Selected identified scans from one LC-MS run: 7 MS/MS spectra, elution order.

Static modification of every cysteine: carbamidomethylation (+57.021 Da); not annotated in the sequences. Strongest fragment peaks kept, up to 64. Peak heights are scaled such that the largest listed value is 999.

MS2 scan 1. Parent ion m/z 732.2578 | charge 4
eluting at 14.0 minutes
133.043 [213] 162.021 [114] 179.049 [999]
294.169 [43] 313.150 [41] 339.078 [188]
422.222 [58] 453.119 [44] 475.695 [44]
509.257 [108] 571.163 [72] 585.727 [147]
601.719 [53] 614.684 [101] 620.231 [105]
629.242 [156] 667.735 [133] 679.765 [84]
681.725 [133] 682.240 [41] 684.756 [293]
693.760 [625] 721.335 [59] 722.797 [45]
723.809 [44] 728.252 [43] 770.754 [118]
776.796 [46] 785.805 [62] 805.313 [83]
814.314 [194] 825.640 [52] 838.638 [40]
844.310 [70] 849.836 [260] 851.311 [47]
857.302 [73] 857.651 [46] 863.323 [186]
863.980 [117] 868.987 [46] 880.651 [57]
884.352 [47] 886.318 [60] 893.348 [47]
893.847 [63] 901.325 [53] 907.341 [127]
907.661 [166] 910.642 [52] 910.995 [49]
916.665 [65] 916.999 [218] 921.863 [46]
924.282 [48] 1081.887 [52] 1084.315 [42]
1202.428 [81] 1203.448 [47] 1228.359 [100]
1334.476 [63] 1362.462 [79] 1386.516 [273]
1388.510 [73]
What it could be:
1. RHQSPDCCESEPSGASGCCHSSGGCC (confident)
Backbone bonds with an ion: 18 of 25
Fragment assignments:
133.043 [213][immonium C(cam)] 162.021 [114][none] 179.049 [999][y1]
294.169 [43][b2] 313.150 [41][int QSP] 339.078 [188][y2]
422.222 [58][b3] 453.119 [44][y4] 475.695 [44][none]
509.257 [108][b4] 571.163 [72][y10²⁺] 585.727 [147][b9²⁺]
601.719 [53][none] 614.684 [101][y11²⁺] 620.231 [105][b10-H2O²⁺]
629.242 [156][b10²⁺] 667.735 [133][none] 679.765 [84][none]
681.725 [133][none] 682.240 [41][none] 684.756 [293][b11-H2O²⁺]
693.760 [625][b11²⁺] 721.335 [59][b6] 722.797 [45][none]
723.809 [44][none] 728.252 [43][none] 770.754 [118][y15²⁺]
776.796 [46][b13-H2O²⁺] 785.805 [62][b13²⁺] 805.313 [83][b14-H2O²⁺]
814.314 [194][b14²⁺] 825.640 [52][none] 838.638 [40][none]
844.310 [70][b23³⁺] 849.836 [260][b15²⁺] 851.311 [47][none]
857.302 [73][none] 857.651 [46][none] 863.323 [186][b24³⁺]
863.980 [117][none] 868.987 [46][none] 880.651 [57][none]
884.352 [47][b16-H2O²⁺] 886.318 [60][none] 893.348 [47][b16²⁺]
893.847 [63][b16²⁺ isotope] 901.325 [53][none] 907.341 [127][none]
907.661 [166][none] 910.642 [52][none] 910.995 [49][none]
916.665 [65][b25³⁺] 916.999 [218][none] 921.863 [46][b17²⁺]
924.282 [48][y8] 1081.887 [52][b19²⁺] 1084.315 [42][y9]
1202.428 [81][none] 1203.448 [47][none] 1228.359 [100][y11]
1334.476 [63][none] 1362.462 [79][none] 1386.516 [273][b11]
1388.510 [73][none]

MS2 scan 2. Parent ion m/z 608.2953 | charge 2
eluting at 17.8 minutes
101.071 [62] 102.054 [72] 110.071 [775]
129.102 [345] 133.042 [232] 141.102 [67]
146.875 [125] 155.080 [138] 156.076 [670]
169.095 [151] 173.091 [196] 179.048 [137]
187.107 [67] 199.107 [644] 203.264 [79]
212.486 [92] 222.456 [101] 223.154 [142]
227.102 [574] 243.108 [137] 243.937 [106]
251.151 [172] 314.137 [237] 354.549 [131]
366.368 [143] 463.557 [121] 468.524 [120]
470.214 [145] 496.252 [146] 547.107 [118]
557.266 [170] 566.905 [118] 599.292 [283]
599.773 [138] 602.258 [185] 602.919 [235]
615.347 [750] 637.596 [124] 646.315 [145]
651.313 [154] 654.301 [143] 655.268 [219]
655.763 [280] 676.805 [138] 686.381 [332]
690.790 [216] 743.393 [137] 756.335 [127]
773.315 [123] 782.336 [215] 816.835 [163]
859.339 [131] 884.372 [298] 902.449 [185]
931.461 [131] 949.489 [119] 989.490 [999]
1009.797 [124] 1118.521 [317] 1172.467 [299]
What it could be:
1. PESSEAPSGNLK (probable)
Backbone bonds with an ion: 5 of 11
Fragment assignments:
101.071 [62][none] 102.054 [72][immonium E] 110.071 [775][none]
129.102 [345][y1-H2O] 133.042 [232][none] 141.102 [67][none]
146.875 [125][none] 155.080 [138][none] 156.076 [670][none]
169.095 [151][none] 173.091 [196][none] 179.048 [137][none]
187.107 [67][none] 199.107 [644][a2] 203.264 [79][none]
212.486 [92][none] 222.456 [101][none] 223.154 [142][none]
227.102 [574][b2] 243.108 [137][none] 243.937 [106][none]
251.151 [172][none] 314.137 [237][b3] 354.549 [131][none]
366.368 [143][none] 463.557 [121][none] 468.524 [120][none]
470.214 [145][none] 496.252 [146][none] 547.107 [118][none]
557.266 [170][none] 566.905 [118][none] 599.292 [283][prec-H2O²⁺]
599.773 [138][prec-NH3²⁺] 602.258 [185][none] 602.919 [235][none]
615.347 [750][y6] 637.596 [124][none] 646.315 [145][none]
651.313 [154][none] 654.301 [143][none] 655.268 [219][none]
655.763 [280][none] 676.805 [138][none] 686.381 [332][y7]
690.790 [216][none] 743.393 [137][none] 756.335 [127][none]
773.315 [123][none] 782.336 [215][none] 816.835 [163][none]
859.339 [131][none] 884.372 [298][none] 902.449 [185][y9]
931.461 [131][none] 949.489 [119][none] 989.490 [999][y10]
1009.797 [124][none] 1118.521 [317][y11] 1172.467 [299][none]

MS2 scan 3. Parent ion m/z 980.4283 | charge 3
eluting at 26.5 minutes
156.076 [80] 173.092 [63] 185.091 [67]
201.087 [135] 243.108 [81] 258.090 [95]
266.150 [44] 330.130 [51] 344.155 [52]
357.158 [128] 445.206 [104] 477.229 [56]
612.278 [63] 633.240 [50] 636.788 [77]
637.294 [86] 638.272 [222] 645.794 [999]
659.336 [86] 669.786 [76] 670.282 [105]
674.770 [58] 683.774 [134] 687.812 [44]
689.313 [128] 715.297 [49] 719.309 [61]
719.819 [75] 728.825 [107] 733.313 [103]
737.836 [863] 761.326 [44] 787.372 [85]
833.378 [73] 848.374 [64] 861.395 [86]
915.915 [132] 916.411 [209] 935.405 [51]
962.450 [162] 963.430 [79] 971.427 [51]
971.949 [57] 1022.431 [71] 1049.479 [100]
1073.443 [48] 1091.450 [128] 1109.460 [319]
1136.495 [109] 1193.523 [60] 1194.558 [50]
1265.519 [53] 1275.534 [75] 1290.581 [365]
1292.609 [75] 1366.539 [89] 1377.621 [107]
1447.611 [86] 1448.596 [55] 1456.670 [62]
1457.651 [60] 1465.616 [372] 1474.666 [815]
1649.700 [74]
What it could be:
1. AEESSEKSSSSPCVPSPGSSTSDTLTTSH (confident)
Backbone bonds with an ion: 22 of 28
Fragment assignments:
156.076 [80][y1] 173.092 [63][a2] 185.091 [67][int SP]
201.087 [135][b2] 243.108 [81][y2] 258.090 [95][int PC]
266.150 [44][none] 330.130 [51][b3] 344.155 [52][y3]
357.158 [128][int PCV] 445.206 [104][y4] 477.229 [56][none]
612.278 [63][none] 633.240 [50][b6] 636.788 [77][y13-H2O²⁺]
637.294 [86][y13-H2O²⁺ isotope] 638.272 [222][none] 645.794 [999][y13²⁺]
659.336 [86][y6] 669.786 [76][none] 670.282 [105][none]
674.770 [58][b13-H2O²⁺] 683.774 [134][b13²⁺] 687.812 [44][none]
689.313 [128][y14²⁺] 715.297 [49][none] 719.309 [61][none]
719.819 [75][none] 728.825 [107][y15-H2O²⁺] 733.313 [103][b14²⁺]
737.836 [863][y15²⁺] 761.326 [44][b7] 787.372 [85][y16²⁺]
833.378 [73][none] 848.374 [64][b8] 861.395 [86][y8]
915.915 [132][y18²⁺] 916.411 [209][y18²⁺ isotope] 935.405 [51][b9]
962.450 [162][y9] 963.430 [79][none] 971.427 [51][none]
971.949 [57][none] 1022.431 [71][b10] 1049.479 [100][y10]
1073.443 [48][none] 1091.450 [128][b11-H2O] 1109.460 [319][b11]
1136.495 [109][y11] 1193.523 [60][y12] 1194.558 [50][none]
1265.519 [53][none] 1275.534 [75][none] 1290.581 [365][y13]
1292.609 [75][none] 1366.539 [89][b13] 1377.621 [107][y14]
1447.611 [86][b14-H2O] 1448.596 [55][b14-NH3] 1456.670 [62][y15-H2O]
1457.651 [60][none] 1465.616 [372][b14] 1474.666 [815][y15]
1649.700 [74][b16]

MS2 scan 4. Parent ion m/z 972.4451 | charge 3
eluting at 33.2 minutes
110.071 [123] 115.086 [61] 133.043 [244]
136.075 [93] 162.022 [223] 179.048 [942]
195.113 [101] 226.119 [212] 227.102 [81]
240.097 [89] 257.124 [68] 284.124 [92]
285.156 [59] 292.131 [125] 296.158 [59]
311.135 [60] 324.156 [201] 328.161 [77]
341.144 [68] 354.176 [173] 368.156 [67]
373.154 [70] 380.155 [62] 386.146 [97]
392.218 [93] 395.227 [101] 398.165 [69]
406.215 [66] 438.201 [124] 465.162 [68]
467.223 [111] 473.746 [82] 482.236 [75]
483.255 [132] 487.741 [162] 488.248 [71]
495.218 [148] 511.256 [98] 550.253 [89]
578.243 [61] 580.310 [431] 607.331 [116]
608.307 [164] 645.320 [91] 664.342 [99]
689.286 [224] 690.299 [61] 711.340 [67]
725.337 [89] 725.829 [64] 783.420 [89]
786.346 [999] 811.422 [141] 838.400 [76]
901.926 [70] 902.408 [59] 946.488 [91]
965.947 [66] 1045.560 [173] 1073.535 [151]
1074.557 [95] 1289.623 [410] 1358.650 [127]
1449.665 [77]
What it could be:
1. AIREHGFYVTDCPQQQAQPPEGGGLC (confident)
Backbone bonds with an ion: 13 of 25
Fragment assignments:
110.071 [123][immonium H] 115.086 [61][none] 133.043 [244][immonium C(cam)]
136.075 [93][immonium Y] 162.022 [223][none] 179.048 [942][y1]
195.113 [101][int PP] 226.119 [212][int PQ] 227.102 [81][int PE]
240.097 [89][none] 257.124 [68][int QQ] 284.124 [92][int PEG]
285.156 [59][int GGGL] 292.131 [125][y2] 296.158 [59][none]
311.135 [60][none] 324.156 [201][int PPE] 328.161 [77][int QQA]
341.144 [68][int PEGG] 354.176 [173][int PQQ] 368.156 [67][none]
373.154 [70][none] 380.155 [62][none] 386.146 [97][int CPQ]
392.218 [93][none] 395.227 [101][none] 398.165 [69][int PEGGG]
406.215 [66][b7²⁺] 438.201 [124][int PPEGG] 465.162 [68][none]
467.223 [111][none] 473.746 [82][none] 482.236 [75][int PQQQ]
483.255 [132][none] 487.741 [162][b8²⁺] 488.248 [71][none]
495.218 [148][int PPEGGG] 511.256 [98][int FYVT] 550.253 [89][none]
578.243 [61][none] 580.310 [431][none] 607.331 [116][b5]
608.307 [164][none] 645.320 [91][b11²⁺] 664.342 [99][b6]
689.286 [224][y7] 690.299 [61][none] 711.340 [67][none]
725.337 [89][b12²⁺] 725.829 [64][none] 783.420 [89][a7]
786.346 [999][y8] 811.422 [141][b7] 838.400 [76][none]
901.926 [70][b15²⁺] 902.408 [59][none] 946.488 [91][none]
965.947 [66][b16²⁺] 1045.560 [173][a9] 1073.535 [151][b9]
1074.557 [95][none] 1289.623 [410][b11] 1358.650 [127][none]
1449.665 [77][b12]

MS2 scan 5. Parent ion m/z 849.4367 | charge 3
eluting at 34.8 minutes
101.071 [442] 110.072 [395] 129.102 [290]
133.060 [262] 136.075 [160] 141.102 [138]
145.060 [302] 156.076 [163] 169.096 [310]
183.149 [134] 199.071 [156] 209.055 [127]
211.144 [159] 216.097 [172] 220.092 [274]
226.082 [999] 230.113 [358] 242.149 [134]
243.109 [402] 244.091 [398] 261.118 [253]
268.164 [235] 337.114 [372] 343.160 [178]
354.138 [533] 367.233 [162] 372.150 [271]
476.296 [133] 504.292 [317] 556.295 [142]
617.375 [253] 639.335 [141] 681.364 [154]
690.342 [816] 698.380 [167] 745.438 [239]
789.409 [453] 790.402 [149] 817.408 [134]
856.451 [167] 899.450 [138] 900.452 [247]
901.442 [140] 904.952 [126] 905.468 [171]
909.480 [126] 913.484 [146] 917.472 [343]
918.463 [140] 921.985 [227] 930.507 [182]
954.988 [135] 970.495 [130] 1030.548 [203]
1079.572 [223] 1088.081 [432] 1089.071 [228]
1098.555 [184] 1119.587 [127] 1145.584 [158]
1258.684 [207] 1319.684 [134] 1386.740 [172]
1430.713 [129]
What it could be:
1. ENQPAVVHLQGQGSAIQVKNDLSGG (probable)
Backbone bonds with an ion: 10 of 24
Fragment assignments:
101.071 [442][immonium Q] 110.072 [395][immonium H] 129.102 [290][none]
133.060 [262][y2] 136.075 [160][none] 141.102 [138][int PA-CO]
145.060 [302][int GS] 156.076 [163][none] 169.096 [310][int PA]
183.149 [134][none] 199.071 [156][none] 209.055 [127][none]
211.144 [159][none] 216.097 [172][a2] 220.092 [274][y3]
226.082 [999][b2-H2O] 230.113 [358][none] 242.149 [134][int LQ]
243.109 [402][int NQ] 244.091 [398][b2] 261.118 [253][none]
268.164 [235][int PAV] 337.114 [372][none] 343.160 [178][int NDL]
354.138 [533][b3-H2O] 367.233 [162][int PAVV] 372.150 [271][b3]
476.296 [133][none] 504.292 [317][int PAVVH] 556.295 [142][none]
617.375 [253][int PAVVHL] 639.335 [141][none] 681.364 [154][none]
690.342 [816][y7] 698.380 [167][none] 745.438 [239][none]
789.409 [453][y8] 790.402 [149][none] 817.408 [134][none]
856.451 [167][none] 899.450 [138][y9-H2O] 900.452 [247][y9-NH3]
901.442 [140][none] 904.952 [126][y18²⁺] 905.468 [171][none]
909.480 [126][none] 913.484 [146][none] 917.472 [343][y9]
918.463 [140][none] 921.985 [227][none] 930.507 [182][none]
954.988 [135][none] 970.495 [130][b9-H2O] 1030.548 [203][y10]
1079.572 [223][y22-NH3²⁺] 1088.081 [432][y22²⁺] 1089.071 [228][none]
1098.555 [184][b10-H2O] 1119.587 [127][none] 1145.584 [158][none]
1258.684 [207][none] 1319.684 [134][none] 1386.740 [172][none]
1430.713 [129][y15]

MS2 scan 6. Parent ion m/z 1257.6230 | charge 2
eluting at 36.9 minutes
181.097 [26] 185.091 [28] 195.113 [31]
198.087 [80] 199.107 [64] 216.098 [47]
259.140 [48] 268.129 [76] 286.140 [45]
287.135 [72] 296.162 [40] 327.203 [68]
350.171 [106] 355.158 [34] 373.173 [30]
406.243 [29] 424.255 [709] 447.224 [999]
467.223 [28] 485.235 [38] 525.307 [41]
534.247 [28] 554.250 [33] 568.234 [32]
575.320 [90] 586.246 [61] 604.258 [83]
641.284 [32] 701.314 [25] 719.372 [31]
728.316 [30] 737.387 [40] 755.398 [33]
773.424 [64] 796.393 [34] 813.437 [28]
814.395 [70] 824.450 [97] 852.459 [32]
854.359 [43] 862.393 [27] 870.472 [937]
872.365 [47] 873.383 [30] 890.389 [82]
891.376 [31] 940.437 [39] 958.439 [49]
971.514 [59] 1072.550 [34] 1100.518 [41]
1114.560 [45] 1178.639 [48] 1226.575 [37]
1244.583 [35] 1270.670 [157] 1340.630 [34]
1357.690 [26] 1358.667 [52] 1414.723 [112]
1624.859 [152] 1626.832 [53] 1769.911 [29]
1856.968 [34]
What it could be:
1. ASGAPTSSSGSPIGSPTTTPPTKPPSF (confident)
Backbone bonds with an ion: 13 of 26
Fragment assignments:
181.097 [26][int PT-H2O] 185.091 [28][int SP] 195.113 [31][int PP]
198.087 [80][b3-H2O] 199.107 [64][int PT] 216.098 [47][b3]
259.140 [48][a4] 268.129 [76][int PTS-H2O] 286.140 [45][int PTS]
287.135 [72][b4] 296.162 [40][int TPP] 327.203 [68][int PTK]
350.171 [106][y3] 355.158 [34][none] 373.173 [30][int PTSS]
406.243 [29][none] 424.255 [709][int PPTK] 447.224 [999][y4]
467.223 [28][b6-H2O] 485.235 [38][b6] 525.307 [41][none]
534.247 [28][none] 554.250 [33][none] 568.234 [32][none]
575.320 [90][y5] 586.246 [61][none] 604.258 [83][none]
641.284 [32][b8-H2O] 701.314 [25][none] 719.372 [31][none]
728.316 [30][b9-H2O] 737.387 [40][none] 755.398 [33][none]
773.424 [64][y7] 796.393 [34][none] 813.437 [28][none]
814.395 [70][none] 824.450 [97][none] 852.459 [32][y8-H2O]
854.359 [43][none] 862.393 [27][a11] 870.472 [937][y8]
872.365 [47][b11-H2O] 873.383 [30][none] 890.389 [82][b11]
891.376 [31][none] 940.437 [39][none] 958.439 [49][none]
971.514 [59][y9] 1072.550 [34][none] 1100.518 [41][b13]
1114.560 [45][y23²⁺] 1178.639 [48][none] 1226.575 [37][b15-H2O]
1244.583 [35][b15] 1270.670 [157][y12] 1340.630 [34][none]
1357.690 [26][y13] 1358.667 [52][none] 1414.723 [112][y14]
1624.859 [152][y16] 1626.832 [53][none] 1769.911 [29][none]
1856.968 [34][none]

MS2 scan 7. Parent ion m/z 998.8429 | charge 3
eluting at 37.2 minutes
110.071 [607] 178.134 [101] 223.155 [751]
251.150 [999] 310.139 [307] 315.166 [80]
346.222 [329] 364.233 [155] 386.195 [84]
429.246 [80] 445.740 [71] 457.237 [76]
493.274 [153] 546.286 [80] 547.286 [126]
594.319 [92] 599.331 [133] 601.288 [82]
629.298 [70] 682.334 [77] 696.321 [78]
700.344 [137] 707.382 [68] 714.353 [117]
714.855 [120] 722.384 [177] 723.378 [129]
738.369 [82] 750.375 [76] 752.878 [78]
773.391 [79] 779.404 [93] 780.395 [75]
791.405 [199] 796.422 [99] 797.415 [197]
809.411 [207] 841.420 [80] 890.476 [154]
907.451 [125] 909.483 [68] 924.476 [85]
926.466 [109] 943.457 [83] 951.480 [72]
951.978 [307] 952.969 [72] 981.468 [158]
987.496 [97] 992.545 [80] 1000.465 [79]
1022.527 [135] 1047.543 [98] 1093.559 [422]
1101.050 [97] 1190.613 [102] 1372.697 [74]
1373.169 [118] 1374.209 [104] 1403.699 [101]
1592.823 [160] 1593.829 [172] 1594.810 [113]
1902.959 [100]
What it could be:
1. HLLETGASVNAPPDPCKQSPVHLAAGSGLA (probable)
Backbone bonds with an ion: 14 of 29
Fragment assignments:
110.071 [607][immonium H] 178.134 [101][none] 223.155 [751][a2]
251.150 [999][b2] 310.139 [307][int PPD] 315.166 [80][int GASV]
346.222 [329][b3-H2O] 364.233 [155][b3] 386.195 [84][none]
429.246 [80][none] 445.740 [71][b9-H2O²⁺] 457.237 [76][y6-H2O]
493.274 [153][b4] 546.286 [80][y7] 547.286 [126][b11²⁺]
594.319 [92][b5] 599.331 [133][none] 601.288 [82][none]
629.298 [70][none] 682.334 [77][none] 696.321 [78][none]
700.344 [137][none] 707.382 [68][none] 714.353 [117][none]
714.855 [120][none] 722.384 [177][b7] 723.378 [129][none]
738.369 [82][none] 750.375 [76][b15²⁺] 752.878 [78][none]
773.391 [79][none] 779.404 [93][none] 780.395 [75][none]
791.405 [199][b8-H2O] 796.422 [99][y9] 797.415 [197][none]
809.411 [207][b8] 841.420 [80][none] 890.476 [154][b9-H2O]
907.451 [125][none] 909.483 [68][none] 924.476 [85][none]
926.466 [109][none] 943.457 [83][none] 951.480 [72][y19²⁺]
951.978 [307][none] 952.969 [72][none] 981.468 [158][none]
987.496 [97][none] 992.545 [80][y11] 1000.465 [79][none]
1022.527 [135][b10] 1047.543 [98][none] 1093.559 [422][b11]
1101.050 [97][none] 1190.613 [102][b12] 1372.697 [74][y28²⁺]
1373.169 [118][none] 1374.209 [104][none] 1403.699 [101][none]
1592.823 [160][y16] 1593.829 [172][y16 isotope] 1594.810 [113][none]
1902.959 [100][none]

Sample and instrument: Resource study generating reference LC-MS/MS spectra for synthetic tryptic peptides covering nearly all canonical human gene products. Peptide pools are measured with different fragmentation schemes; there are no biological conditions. Recorded for this sample: run type: standard. Precursor fragmentation: HCD. These are synthetic peptides, not a digest.